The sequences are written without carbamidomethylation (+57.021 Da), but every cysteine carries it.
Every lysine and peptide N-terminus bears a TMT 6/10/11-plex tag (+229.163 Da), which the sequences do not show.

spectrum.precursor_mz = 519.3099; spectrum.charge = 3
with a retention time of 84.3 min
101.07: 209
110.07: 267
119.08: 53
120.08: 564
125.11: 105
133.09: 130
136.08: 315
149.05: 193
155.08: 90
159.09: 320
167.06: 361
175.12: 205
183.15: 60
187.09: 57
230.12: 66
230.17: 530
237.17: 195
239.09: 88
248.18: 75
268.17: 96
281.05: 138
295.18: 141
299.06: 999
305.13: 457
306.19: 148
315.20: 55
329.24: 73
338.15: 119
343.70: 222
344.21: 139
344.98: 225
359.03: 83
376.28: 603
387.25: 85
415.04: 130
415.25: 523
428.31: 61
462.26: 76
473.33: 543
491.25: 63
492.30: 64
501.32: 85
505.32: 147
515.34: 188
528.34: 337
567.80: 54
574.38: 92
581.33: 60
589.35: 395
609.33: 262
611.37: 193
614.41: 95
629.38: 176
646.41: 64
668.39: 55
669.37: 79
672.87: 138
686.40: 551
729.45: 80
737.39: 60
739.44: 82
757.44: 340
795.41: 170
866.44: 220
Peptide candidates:
#1 NALTQLPPGLFR [99%]
Modifications: only the fixed ones | Monoisotopic mass: 1554.9085 Da | Error: -0.4 ppm | Share of listed intensity explained: 39% | Residues the ladder does not order: G9-F11
Peaks accounted for:
175.12 y1
492.30 y4
589.35 y5
295.18 y5^2+
686.40 y6
343.70 y6^2+
344.21 b1
415.25 b2
528.34 b3
629.38 b4
757.44 b5
669.37 y6-NH3
611.37 b4-H2O
739.44 b5-H2O
387.25 a2
729.45 a5
268.17 internal PGL
101.07 imm(Q)
120.08 imm(F)
230.17 cleaved tag

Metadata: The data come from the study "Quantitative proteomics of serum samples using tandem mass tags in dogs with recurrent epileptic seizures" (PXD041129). The origin of the sample is Canis lupus. Recorded for this sample: material: serum. Digestion of the proteins employed trypsin. Measured on Q Exactive.